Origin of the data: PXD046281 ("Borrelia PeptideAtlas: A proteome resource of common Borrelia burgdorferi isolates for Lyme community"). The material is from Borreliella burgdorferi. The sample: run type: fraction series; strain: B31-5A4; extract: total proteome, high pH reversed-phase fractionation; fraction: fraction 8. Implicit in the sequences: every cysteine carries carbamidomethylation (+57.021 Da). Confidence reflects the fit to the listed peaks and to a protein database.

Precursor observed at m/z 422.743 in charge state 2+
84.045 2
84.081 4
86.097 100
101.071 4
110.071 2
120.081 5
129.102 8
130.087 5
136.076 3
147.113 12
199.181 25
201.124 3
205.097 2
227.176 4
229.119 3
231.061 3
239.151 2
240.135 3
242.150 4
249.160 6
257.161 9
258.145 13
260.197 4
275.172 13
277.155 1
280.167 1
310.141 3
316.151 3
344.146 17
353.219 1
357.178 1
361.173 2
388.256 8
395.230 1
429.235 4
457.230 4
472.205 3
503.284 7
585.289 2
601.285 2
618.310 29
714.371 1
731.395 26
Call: LIDN[+0.9840]GAKL
Est. probability: 99%
Formula: C37H65N9O13 | Calculated mass: 843.4702 Da | Intensity explained: 72% | Bonds covered: 5 of 7 | Precursor neutral mass: 843.471 Da | Residues whose order the peaks leave open: G5-A6, K7-L8
Ion assignments:
84.045 2 unassigned
84.081 4 imm(K-NH3)
86.097 100 imm(L/I)
101.071 4 unassigned
110.071 2 unassigned
120.081 5 unassigned
129.102 8 unassigned
130.087 5 unassigned
136.076 3 unassigned
147.113 12 unassigned
199.181 25 a2
201.124 3 ID-CO internal
205.097 2 unassigned
227.176 4 b2
229.119 3 ID internal
231.061 3 DN[+0.9840] internal
239.151 2 unassigned
240.135 3 unassigned
242.150 4 unassigned
249.160 6 unassigned
257.161 9 GAK internal
258.145 13 unassigned
260.197 4 y2
275.172 13 unassigned
277.155 1 unassigned
280.167 1 unassigned
310.141 3 unassigned
316.151 3 unassigned
344.146 17 IDN[+0.9840] internal
353.219 1 unassigned
357.178 1 unassigned
361.173 2 unassigned
388.256 8 y4
395.230 1 unassigned
429.235 4 a4
457.230 4 b4
472.205 3 unassigned
503.284 7 y5
585.289 2 b6
601.285 2 y6-NH3
618.310 29 y6
714.371 1 y7-NH3
731.395 26 y7